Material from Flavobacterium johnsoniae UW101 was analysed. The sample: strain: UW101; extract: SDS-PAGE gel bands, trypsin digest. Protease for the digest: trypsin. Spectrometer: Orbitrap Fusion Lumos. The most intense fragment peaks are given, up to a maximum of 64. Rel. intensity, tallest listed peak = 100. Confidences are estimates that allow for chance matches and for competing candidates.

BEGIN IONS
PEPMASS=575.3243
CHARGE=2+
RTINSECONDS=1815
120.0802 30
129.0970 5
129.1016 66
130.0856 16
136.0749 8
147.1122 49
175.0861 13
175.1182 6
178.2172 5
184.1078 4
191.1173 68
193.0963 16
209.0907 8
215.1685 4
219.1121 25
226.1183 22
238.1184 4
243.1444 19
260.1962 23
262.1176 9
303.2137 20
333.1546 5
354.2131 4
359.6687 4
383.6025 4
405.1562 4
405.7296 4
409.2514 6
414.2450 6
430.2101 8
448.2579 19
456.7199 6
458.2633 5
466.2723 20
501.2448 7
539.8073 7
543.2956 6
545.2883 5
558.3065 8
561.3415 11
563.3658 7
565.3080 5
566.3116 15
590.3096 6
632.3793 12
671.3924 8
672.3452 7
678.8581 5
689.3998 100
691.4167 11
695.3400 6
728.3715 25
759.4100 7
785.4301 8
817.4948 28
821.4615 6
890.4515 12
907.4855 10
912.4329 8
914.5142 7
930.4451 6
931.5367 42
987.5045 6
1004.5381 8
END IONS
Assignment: AFNKGALGMLK
Certainty: near certain, 99%
Lower-ranked matches: -
PTMs: none | Elemental formula: C52H88N14O13S | Monoisotopic mass: 1148.6376 Da | Error: -3.1 ppm | Backbone bonds with an ion: 10 of 10 | Species: Flavobacterium johnsoniae | Observed mass: 1148.634 Da
Explained peaks: y7 689.3998; a2 191.1173; y1-H2O 129.1016; y1 147.1122; y9 931.5367; Imm-F 120.0802; y8 817.4948; b2 219.1121; y2 260.1962; y9²⁺ 466.2723; y4 448.2579; int(NK) 243.1444; y1-NH3 130.0856; y6 632.3793; b9 890.4515; y5 561.3415; int(FN) 262.1176; y10²⁺ 539.8073; b5-NH3 501.2448; b8 759.4100; y9-NH3 914.5142; y8²⁺ 409.2514; b3 333.1546